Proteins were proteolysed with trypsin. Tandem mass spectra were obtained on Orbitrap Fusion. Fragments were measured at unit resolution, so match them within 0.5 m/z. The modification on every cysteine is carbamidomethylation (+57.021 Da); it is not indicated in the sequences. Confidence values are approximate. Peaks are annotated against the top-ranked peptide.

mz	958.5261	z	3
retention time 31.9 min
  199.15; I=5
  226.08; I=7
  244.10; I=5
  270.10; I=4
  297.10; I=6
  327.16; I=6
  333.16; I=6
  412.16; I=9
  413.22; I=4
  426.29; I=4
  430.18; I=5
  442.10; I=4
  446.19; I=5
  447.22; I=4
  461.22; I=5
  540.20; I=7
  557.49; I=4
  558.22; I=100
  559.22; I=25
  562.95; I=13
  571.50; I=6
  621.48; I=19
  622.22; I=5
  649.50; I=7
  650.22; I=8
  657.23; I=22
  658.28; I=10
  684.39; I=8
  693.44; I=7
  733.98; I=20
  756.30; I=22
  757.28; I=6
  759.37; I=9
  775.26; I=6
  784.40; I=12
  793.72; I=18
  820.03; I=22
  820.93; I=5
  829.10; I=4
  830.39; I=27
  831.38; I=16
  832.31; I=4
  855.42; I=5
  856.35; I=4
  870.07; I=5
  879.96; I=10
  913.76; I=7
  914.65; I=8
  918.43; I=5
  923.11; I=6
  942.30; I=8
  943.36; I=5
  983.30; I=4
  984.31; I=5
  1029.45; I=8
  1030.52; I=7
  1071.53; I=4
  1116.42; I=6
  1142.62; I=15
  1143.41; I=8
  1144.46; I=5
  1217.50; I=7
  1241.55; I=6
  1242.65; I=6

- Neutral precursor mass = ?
  2872.556 Da, calculated as (m/z − 1.00728) × 3.

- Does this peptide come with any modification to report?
  No, none.

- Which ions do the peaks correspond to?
  333.16 is y3, 461.22 is y5, 558.22 is y6, 657.23 is y7, 756.30 is y8, 855.42 is y9, 942.30 is y10, 1029.45 is y11, 1116.42 is y12, 1217.50 is y13, 759.37 is b8, 830.39 is b9, 1071.53 is b12, 1142.62 is b13, 1241.55 is b14, 621.48 is b14++, 693.44 is b16++, 793.72 is b18++, 879.96 is b20++, 244.10 is y2-H2O, 540.20 is y6-H2O, 733.98 is b17-H2O++, 784.40 is b18-H2O++, 820.03 is b19-H2O++, 559.22 is y6 isotope, 658.28 is y7 isotope, 757.28 is y8 isotope, 831.38 is b9 isotope, 943.36 is y10 isotope, 1242.65 is b14 isotope

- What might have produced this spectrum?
  LPLPPGLAAPGSAVGSVTATSSSVVVPGAADK, probability 99%